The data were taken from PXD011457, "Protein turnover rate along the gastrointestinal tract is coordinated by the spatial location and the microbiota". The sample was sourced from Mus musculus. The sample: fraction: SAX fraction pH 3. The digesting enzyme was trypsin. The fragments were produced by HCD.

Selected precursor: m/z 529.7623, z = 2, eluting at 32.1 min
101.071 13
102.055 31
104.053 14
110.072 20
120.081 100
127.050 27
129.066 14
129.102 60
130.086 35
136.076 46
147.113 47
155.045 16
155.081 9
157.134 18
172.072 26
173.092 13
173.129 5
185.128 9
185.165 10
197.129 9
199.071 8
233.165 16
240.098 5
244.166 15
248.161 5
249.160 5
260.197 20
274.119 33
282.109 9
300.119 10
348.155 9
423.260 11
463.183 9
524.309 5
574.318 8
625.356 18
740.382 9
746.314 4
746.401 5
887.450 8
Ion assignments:
  120.081 F immonium
  129.102 y1-H2O
  130.086 y1-NH3
  136.076 Y immonium
  147.113 y1
  155.045 b2-NH3
  172.072 b2
  260.197 y2
  423.260 y3
  524.309 y4
  625.356 y5
  740.382 y6
  887.450 y7
Rank 1: GNFDTTYIK
Conf.: 99%
Also possible: none close
Modified residues: none
Molecular formula: C48H71N11O16
Monoisotopic mass: 1057.5080 Da
Precursor mass error: +1.9 ppm
Share of listed intensity explained: 55%
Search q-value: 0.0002
From protein: Sterile alpha motif domain-containing protein 9-like (Samd9l, Q69Z37)
Protein positions: 885-893
Species: Mus musculus
Precursor neutral mass: 1057.510 Da